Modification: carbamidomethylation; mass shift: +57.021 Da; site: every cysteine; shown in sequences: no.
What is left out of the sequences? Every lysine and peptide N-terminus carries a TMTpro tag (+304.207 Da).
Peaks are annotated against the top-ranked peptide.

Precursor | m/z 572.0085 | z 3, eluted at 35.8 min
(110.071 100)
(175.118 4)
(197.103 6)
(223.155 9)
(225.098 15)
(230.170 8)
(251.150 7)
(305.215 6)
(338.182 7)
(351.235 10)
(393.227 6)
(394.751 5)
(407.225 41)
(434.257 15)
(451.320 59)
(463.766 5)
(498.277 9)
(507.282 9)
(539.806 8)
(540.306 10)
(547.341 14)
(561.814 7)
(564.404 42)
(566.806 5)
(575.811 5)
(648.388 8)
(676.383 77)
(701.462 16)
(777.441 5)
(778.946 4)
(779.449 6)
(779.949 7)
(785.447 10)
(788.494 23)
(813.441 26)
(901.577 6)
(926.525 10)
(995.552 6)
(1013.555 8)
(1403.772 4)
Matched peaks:
110.071 Imm-H
197.103 internal SH-CO
223.155 internal HL-CO
225.098 internal SH
251.150 internal HL
305.215 cleaved tag
338.182 internal HLS
351.235 y3++
394.751 y4++
407.225 b4++
434.257 b1+
451.320 y1+
463.766 b5++
498.277 b6-H2O++
507.282 b6++
547.341 b2+
564.404 y2+
566.806 b7-H2O++
575.811 b7++
648.388 a3+
676.383 b3+
701.462 y3+
785.447 a4+
788.494 y4+
813.441 b4+
901.577 y5+
926.525 b5+
995.552 b6-H2O+
1013.555 b6+
Top candidate: ELEHLSHIK (0.99)
Modified residues: only the fixed ones | Precursor mass error: -2.0 ppm | Intensity explained: 89% | Bonds covered: 8 of 8 | Protein match: THO complex subunit 7 (THOC7, Q6I9Y2) | Location: 145-153

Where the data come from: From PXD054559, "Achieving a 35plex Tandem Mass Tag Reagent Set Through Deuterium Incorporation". Source species: Homo sapiens. Experimental condition: material: cells. Digestion was done with trypsin. Fragmentation mode: HCD.